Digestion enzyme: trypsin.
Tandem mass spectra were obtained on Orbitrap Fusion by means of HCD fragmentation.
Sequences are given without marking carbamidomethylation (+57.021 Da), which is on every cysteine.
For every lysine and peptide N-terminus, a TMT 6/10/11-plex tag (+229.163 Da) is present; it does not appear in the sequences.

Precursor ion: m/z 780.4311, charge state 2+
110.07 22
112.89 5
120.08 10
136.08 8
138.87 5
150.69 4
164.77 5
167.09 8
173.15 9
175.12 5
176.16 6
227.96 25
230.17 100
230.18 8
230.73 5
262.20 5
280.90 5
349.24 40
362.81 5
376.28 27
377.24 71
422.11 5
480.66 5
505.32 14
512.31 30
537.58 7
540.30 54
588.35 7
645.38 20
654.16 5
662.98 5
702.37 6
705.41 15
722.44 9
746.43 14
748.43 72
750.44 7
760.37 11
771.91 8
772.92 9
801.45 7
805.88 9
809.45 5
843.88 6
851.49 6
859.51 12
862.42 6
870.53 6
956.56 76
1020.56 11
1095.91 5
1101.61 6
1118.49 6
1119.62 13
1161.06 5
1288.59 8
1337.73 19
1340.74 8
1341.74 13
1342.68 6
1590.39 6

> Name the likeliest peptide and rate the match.
1. FYPLTGM[+15.9949]EK | very strong

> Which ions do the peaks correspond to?
376.28 is y1 +K, 505.32 is y2 +E, 1020.56 is y7, 377.24 is b1 +F, 540.30 is b2 +Y, 750.44 is b4 +PL, 851.49 is b5 +T, 588.35 is y3-CH4SO, 645.38 is y4-CH4SO, 746.43 is y5-CH4SO, 859.51 is y6-CH4SO, 956.56 is y7-CH4SO, 1119.62 is y8-CH4SO, 349.24 is a1, 512.31 is a2, 748.43 is precursor-CH4SO^2, 120.08 is imm(F), 136.08 is imm(Y), 230.17 is intact tag

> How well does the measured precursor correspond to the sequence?
Error +0.4 ppm vs. calculated m/z 780.4308.

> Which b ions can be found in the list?
b1, b2, b4 and b5.

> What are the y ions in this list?
y1, y2 and y7.